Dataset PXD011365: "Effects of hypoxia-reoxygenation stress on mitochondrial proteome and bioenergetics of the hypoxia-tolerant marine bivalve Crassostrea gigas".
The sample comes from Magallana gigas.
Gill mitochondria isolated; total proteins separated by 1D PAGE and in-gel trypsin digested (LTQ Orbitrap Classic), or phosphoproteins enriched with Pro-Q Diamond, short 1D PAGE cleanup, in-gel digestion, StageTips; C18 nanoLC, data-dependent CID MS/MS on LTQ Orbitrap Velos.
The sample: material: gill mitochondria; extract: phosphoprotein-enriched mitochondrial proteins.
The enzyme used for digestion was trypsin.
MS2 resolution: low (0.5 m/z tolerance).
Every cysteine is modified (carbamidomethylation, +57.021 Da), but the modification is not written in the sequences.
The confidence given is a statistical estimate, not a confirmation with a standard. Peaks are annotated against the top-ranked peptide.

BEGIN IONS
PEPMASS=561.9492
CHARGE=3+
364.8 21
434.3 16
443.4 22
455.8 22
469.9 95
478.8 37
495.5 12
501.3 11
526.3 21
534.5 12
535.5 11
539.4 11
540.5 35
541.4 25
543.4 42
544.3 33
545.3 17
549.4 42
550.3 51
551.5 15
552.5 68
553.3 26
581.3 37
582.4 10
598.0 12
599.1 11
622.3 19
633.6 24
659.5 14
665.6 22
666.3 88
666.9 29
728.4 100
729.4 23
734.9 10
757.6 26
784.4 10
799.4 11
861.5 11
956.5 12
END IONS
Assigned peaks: y4 581.3, y5 +F 728.4, y5(2+) 364.8, y6 +A 799.4, y9(2+) +ANT 543.4, b7 784.4, b8(2+) +T 443.4, b9 +A 956.5, b9(2+) 478.8, b10(2+) +F 552.5, b8-H2O(2+) 434.3, b9-H2O(2+) 469.9, y5 13C 729.4
Match: KLEIDANTAFDQYR
Chance of being right: 90%
Modifications: none; Elemental formula: C74H114N20O25; Monoisotopic mass: 1682.8264 Da; Share of listed intensity explained: 44%; Bonds covered: 5 of 13; Order not shown by the fragments: K1-D5, A6-N7, D11-R14